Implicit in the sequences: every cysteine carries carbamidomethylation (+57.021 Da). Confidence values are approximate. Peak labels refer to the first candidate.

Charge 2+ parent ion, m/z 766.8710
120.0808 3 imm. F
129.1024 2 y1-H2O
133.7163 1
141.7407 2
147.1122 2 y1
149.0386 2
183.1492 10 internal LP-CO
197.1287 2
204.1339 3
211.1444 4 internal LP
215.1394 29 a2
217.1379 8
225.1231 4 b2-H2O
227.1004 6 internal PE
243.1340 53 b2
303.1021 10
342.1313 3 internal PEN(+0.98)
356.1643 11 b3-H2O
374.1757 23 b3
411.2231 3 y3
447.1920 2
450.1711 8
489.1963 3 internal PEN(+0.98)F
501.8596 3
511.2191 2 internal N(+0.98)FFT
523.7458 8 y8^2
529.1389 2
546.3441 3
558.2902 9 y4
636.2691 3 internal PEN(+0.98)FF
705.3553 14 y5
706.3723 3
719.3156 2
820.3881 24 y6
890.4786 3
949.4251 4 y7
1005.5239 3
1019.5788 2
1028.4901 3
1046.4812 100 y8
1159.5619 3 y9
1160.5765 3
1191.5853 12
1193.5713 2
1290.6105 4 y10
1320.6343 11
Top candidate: ELMLPEN(+0.98)FFTYK
How sure: 0.99
Mods: deamidation on N7
Chemical formula: C73H105N13O21S
Calculated monoisotopic mass: 1531.7269 Da
Mass error: +0.4 ppm
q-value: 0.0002
Stretches of unproven order: E1-L2, T10-Y11

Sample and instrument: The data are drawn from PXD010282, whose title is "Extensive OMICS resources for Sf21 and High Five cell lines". The study covers Spodoptera frugiperda and Trichoplusia ni. Recorded for this sample: strain: High Five; material: cells; extract: tryptic peptides, high pH reversed-phase prefractionated; method: MaxQuant Andromeda peak list, HCD FTMS. Peptides were generated by digestion with trypsin. Fragment m/z values are singly charged equivalents where a charge could be assigned, and as recorded otherwise.